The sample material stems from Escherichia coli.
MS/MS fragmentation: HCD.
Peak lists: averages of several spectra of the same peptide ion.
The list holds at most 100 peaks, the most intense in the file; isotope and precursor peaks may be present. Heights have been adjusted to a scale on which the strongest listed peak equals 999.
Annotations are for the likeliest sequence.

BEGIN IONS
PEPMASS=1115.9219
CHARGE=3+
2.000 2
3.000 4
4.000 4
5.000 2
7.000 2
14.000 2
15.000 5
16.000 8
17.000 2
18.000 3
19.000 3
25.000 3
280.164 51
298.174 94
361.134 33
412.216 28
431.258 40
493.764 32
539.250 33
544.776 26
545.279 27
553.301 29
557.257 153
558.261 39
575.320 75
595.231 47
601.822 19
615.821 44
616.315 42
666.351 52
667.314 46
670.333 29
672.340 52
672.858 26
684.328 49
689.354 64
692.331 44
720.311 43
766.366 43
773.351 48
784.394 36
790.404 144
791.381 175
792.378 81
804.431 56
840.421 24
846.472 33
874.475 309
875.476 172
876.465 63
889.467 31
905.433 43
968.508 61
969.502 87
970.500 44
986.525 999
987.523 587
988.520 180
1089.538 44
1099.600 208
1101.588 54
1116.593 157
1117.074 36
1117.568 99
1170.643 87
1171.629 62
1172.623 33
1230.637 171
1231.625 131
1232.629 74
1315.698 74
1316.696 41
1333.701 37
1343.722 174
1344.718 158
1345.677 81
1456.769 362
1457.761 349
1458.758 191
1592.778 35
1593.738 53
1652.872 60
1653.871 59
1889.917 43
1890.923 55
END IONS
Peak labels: y5 431.258, y7 +GS 575.320, y8 +N 689.354, y9 +T 790.404, y10 +V 889.467, y11 +P 986.525, y11 2+ 493.764, y13 +AI 1170.643, y14 +Y 1333.701, y17 +SGD 1592.778, y20 +PVT 1889.917, b6 553.301, b9 +LHA 874.475, b12 +PAG 1099.600, b13 +M 1230.637, b13 2+ 615.821, b14 +I 1343.722, b14 2+ 672.340, b15 +L 1456.769, b17 +PV 1652.872, y9-NH3 773.351, y11-H2O 968.508, y11-NH3 969.502, y14-H2O 1315.698, b24-H2O 2+ 1171.629, a9 846.472, PVT-H2O internal 280.164, PVT internal 298.174, TSGD internal 361.134, PVTN internal 412.216, PVTSGD internal 557.257, PVTSGD internal isotope 558.261, b13 2+ isotope 616.315, b9 isotope 875.476, b9 2nd isotope 876.465, y11-NH3 isotope 970.500, y11 isotope 987.523, y11 2nd isotope 988.520, b13 isotope 1231.625, b13 2nd isotope 1232.629, y14-H2O isotope 1316.696, b14 isotope 1344.718, b15 isotope 1457.761, b15 2nd isotope 1458.758, b17 isotope 1653.871, y20 isotope 1890.923
Shortlist: {"AAPLAELHAPAGMILPVTSGDYAIPVTNGSGAVGK": "90%"}
Modifications: none
Intensity explained: 80%
From protein: Outer membrane protein assembly factor BamC (bamC, P0A903)
Protein positions: 44-78
Protein's organism: Escherichia coli
Order not shown by the fragments: A1-E6, L7-A9, P10-G12, P16-V17, S19-D21, A23-I24, G29-S30, G31-K35